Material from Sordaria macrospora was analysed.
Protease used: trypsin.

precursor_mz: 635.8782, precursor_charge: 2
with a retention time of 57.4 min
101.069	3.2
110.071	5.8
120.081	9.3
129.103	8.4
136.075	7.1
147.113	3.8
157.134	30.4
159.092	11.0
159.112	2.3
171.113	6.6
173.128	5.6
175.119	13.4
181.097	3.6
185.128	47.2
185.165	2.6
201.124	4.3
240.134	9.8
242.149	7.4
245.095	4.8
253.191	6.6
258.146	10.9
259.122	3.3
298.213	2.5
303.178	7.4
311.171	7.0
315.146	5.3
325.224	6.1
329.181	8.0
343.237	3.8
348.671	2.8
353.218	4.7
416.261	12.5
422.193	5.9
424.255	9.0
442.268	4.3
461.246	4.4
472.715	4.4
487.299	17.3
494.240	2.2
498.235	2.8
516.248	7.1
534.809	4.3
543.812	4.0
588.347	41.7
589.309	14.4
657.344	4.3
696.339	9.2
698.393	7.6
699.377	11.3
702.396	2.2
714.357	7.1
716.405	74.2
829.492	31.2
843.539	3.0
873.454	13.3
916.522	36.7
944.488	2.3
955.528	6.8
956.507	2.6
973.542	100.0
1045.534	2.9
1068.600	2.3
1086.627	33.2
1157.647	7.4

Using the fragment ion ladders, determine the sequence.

The uncharged mass of the precursor at m/z 635.8782 (2+) is 1269.742 Da.

Beginning at water plus a proton (19.018), read the y ions from the C-terminus:
y1 175.119: +156.101 = R
y2 303.178: +128.059 = Q
y3 416.261: +113.083 = L/I
y4 487.299: +71.038 = A
y5 588.347: +101.048 = T
y6 716.405: +128.058 = Q
y7 829.492: +113.087 = L/I
y8 916.522: +87.030 = S
y9 973.542: +57.020 = G
y10 1086.627: +113.085 = L/I
MH+ exceeds the last y ion by 184.12, corresponding to a gap that could be A + L/I

b series, N-terminal residue first, counted from a proton (1.007):
b2 185.128: +184.121 = a gap that could be A + L/I
b3 298.213: +113.085 = L/I
b5 442.268: +144.055 = a gap that could be G + S

Together the steps give {184.121}LGSLQTALQR, with each open stretch written as its mass. I and L are not distinguished.

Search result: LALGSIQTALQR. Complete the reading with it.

184.121: LA, 184.121 by calculation
Whole peptide: calculated 1269.740 Da, measured 1269.742.

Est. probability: 99%
Peak identities: 101.069 [Imm-Q] | 157.134 [a2] | 171.113 [int LG] | 173.128 [int SI-CO] | 175.119 [y1] | 185.128 [b2] | 201.124 [int SI] | 240.134 [int LGS-H2O] | 242.149 [int IQ] | 258.146 [int LGS] | 298.213 [b3] | 303.178 [y2] | 311.171 [int SIQ-H2O] | 329.181 [int SIQ] | 416.261 [y3] | 424.255 [b5-H2O] | 442.268 [b5] | 487.299 [y4] | 534.809 [y10-H2O 2+] | 543.812 [y10 2+] | 588.347 [y5] | 698.393 [y6-H2O] | 699.377 [y6-NH3] | 716.405 [y6] | 829.492 [y7] | 916.522 [y8] | 955.528 [y9-H2O] | 956.507 [y9-NH3] | 973.542 [y9] | 1086.627 [y10]